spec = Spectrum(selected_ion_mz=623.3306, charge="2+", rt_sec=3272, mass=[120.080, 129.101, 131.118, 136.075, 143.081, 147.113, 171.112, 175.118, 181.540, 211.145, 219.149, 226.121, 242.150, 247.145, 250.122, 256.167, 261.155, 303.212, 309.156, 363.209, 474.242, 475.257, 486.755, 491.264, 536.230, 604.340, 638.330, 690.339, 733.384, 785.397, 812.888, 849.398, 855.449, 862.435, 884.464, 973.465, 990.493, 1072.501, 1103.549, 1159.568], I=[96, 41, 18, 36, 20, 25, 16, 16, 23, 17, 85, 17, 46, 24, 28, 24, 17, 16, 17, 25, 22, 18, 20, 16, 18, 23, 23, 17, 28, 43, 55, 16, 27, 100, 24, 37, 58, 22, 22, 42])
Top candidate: AALQEELQLCK (confident)
Modifications: none | Elemental formula: C53H92N14O18S | Calculated mass: 1244.6435 Da | Share of listed intensity explained: 36% | Protein match: Fatty acid synthase (FASN, P49327) | Protein positions: 1132-1142 | Organism: Homo sapiens | Measured neutral mass: 1244.647 Da | Order not fixed by the main ion series: none
Identified fragments:
  147.11 y1
  250.12 y2
  363.21 y3
  491.26 y4
  604.34 y5
  733.38 y6
  862.44 y7
  990.49 y8
  143.08 b2
  256.17 b3
  129.10 y1-H2O
  474.24 y4-NH3
  973.47 y8-NH3

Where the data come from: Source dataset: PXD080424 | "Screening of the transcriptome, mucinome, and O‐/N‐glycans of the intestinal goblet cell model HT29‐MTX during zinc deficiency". In terms of species, the sample is from Homo sapiens. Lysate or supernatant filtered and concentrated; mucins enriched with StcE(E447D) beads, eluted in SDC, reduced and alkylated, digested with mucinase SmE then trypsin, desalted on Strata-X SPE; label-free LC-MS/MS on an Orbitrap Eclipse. Protease for the digest: trypsin. Acquisition: HCD on Orbitrap Eclipse.